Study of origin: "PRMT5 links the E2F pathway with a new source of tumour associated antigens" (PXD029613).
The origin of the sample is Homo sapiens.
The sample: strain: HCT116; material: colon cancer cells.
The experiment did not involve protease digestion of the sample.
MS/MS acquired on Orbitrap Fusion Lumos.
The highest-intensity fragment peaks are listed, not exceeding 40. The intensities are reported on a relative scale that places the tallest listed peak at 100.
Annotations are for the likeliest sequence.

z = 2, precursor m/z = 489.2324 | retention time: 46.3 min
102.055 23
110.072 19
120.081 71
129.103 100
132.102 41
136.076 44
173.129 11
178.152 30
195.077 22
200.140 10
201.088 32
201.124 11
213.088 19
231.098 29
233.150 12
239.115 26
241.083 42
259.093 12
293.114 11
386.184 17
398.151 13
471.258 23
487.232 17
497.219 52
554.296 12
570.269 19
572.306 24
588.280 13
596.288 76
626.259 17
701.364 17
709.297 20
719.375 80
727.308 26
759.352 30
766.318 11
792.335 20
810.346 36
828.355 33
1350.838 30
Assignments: 132.102 -> y1 +L | 233.150 -> y2 +T | 471.258 -> y4 +HT | 572.306 -> y5 +T | 719.375 -> y6 +F | 259.093 -> b2 +EE | 554.296 -> y5-H2O | 701.364 -> y6-H2O | 241.083 -> b2-H2O | 626.259 -> b5-H2O | 727.308 -> b6-H2O | 828.355 -> b7-H2O | 102.055 -> a1 | 231.098 -> a2 | 239.115 -> TH internal | 386.184 -> FTH internal | 487.232 -> FTHT internal | 110.072 -> imm(H) | 120.081 -> imm(F)
Rank 1: EEFTHTTL (0.99)
Molecular formula: C43H64N10O16; Share of listed intensity explained: 47%; Cleavages seen: 5 of 7; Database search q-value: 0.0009; Source protein: H(+)/Cl(-) exchange transporter 3 (CLCN3, P51790); Residues: 646-653; Taxon: Homo sapiens; Order taken from the database: H5-T6